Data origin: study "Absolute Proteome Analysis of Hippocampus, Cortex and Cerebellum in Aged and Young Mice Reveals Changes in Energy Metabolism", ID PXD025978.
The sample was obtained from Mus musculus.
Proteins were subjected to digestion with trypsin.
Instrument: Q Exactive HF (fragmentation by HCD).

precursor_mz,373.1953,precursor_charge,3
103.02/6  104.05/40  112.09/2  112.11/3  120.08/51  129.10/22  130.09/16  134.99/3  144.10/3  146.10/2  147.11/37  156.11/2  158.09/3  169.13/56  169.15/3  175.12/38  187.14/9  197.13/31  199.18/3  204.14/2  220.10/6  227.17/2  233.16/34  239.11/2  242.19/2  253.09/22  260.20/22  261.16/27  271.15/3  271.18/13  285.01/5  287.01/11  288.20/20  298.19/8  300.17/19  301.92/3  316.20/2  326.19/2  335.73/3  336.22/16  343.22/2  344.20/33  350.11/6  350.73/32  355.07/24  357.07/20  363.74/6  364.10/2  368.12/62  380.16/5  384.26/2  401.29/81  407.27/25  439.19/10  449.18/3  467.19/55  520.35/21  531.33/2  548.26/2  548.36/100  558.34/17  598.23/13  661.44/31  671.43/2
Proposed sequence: DHDVMLFLK
P(correct): 0.99
PTMs: none
Calculated mass: 1116.5638 Da
Error: +0.3 ppm
Cleavages seen: 7 of 8
Protein match: Ubiquitin carboxyl-terminal hydrolase 7 (Usp7, Q6A4J8)
Residues: 683-691
Taxon: Mus musculus
Order taken from the database: D1-H2
Interpreted peaks:
ion	m/z
y1	147.11
y2	260.20
y3	407.27
y3++	204.14
y4	520.35
b2	253.09
b3	368.12
b4	467.19
b5	598.23
y1-H2O	129.10
y1-NH3	130.09
y2-H2O	242.19
b3-H2O	350.11
b4-H2O	449.18
a4	439.19
Imm-M	104.05
Imm-F	120.08